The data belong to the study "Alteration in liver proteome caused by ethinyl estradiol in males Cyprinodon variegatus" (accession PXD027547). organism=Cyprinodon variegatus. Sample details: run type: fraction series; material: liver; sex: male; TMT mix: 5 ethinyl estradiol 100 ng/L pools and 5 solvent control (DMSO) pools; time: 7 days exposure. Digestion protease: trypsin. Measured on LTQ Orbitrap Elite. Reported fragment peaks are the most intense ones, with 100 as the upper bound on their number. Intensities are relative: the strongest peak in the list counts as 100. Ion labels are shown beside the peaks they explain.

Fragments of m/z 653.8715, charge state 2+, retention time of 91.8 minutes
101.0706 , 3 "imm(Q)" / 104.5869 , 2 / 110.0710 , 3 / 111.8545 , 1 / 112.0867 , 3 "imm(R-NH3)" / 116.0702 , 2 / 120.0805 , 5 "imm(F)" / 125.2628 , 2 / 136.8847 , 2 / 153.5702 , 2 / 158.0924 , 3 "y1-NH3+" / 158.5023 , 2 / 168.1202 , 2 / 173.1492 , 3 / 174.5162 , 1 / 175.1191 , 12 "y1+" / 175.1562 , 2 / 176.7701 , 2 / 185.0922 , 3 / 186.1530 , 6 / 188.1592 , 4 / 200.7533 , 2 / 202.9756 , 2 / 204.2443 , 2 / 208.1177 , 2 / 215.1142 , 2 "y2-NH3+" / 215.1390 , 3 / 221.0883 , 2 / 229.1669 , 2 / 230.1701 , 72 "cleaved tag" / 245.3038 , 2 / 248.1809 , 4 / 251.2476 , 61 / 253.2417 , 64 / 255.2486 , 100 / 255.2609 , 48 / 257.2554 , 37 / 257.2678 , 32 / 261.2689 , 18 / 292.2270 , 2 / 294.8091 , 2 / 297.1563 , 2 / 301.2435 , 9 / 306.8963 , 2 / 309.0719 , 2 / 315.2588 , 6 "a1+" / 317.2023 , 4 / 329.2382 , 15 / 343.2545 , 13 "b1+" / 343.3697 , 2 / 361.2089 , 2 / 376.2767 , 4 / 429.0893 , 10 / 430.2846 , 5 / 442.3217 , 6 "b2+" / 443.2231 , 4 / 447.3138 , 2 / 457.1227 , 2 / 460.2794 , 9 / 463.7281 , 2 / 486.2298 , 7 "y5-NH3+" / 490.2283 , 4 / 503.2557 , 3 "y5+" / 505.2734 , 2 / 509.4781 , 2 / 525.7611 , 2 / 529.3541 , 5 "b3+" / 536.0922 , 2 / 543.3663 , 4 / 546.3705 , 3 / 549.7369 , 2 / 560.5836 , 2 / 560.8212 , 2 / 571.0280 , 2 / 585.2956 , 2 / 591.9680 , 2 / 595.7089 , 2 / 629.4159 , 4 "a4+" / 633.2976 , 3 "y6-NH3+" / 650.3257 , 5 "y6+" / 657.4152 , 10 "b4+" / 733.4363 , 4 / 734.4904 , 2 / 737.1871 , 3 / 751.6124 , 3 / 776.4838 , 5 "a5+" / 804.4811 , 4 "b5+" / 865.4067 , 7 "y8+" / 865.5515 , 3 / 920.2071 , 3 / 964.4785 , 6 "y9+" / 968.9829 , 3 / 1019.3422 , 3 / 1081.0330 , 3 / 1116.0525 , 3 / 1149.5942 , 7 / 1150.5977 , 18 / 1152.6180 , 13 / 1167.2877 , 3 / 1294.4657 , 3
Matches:
1) (+229.16)-LVSQFPSSGR: very likely
Modified residues: a TMT 6/10/11-plex tag on the N-terminus | Calculated monoisotopic mass: 1305.7244 Da | Precursor mass error: +3.1 ppm | Share of listed intensity explained: 23% | Cleavages seen: 6 of 9 | Source protein: Cleavage stimulation factor subunit 3 (A0A3Q2EEV3)